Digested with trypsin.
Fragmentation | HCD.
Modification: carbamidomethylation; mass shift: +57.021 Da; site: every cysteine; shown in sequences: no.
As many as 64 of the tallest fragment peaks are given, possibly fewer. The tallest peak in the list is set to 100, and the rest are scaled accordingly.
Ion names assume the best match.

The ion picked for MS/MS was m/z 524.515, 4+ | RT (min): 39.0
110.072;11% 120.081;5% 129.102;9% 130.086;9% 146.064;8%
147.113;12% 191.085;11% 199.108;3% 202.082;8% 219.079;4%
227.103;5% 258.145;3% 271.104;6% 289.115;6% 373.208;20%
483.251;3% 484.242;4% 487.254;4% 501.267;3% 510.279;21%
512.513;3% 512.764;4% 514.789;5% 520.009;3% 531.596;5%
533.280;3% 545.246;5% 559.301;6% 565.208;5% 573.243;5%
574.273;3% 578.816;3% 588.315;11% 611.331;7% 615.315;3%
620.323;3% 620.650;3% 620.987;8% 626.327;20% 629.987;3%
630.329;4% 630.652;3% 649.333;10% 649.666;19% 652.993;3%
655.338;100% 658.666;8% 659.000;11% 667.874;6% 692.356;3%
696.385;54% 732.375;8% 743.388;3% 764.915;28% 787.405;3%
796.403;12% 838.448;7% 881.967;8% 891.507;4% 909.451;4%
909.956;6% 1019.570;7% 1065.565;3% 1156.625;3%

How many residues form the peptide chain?
18 residues.

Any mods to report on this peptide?
No.

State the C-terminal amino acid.
Lysine, symbol K.

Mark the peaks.
  110.072 H immonium
  120.081 F immonium
  129.102 y1-H2O
  130.086 y1-NH3
  147.113 y1
  191.085 a2
  199.108 internal PE-CO
  202.082 internal SN
  219.079 b2
  227.103 internal PE
  258.145 y2-H2O
  271.104 internal SNS-H2O
  289.115 internal SNS
  373.208 y3
  484.242 y4-NH3
  501.267 y4
  510.279 y13+++
  520.009 precursor-H2O++++
  533.280 y9++
  559.301 y14+++
  588.315 y15+++
  611.331 y10++
  626.327 y16+++
  655.338 y17+++
  667.874 y11++
  696.385 y12++
  743.388 y6
  764.915 y13++
  838.448 y14++
  881.967 y15++
  1065.565 y9

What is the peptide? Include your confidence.
MSNSFHGIRPPQLEQPEK
Posterior probability: 99%
Next best: none close

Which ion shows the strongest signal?
It is y17+++ at m/z 655.338: the last 17 residues (SNSFHGIRPPQLEQPEK), charge 3+.

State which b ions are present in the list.
b2.

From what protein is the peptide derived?
Rho-related BTB domain-containing protein 3 (RHOBTB3, O94955), residues 212 to 229.

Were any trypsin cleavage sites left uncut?
Missed sites: 0.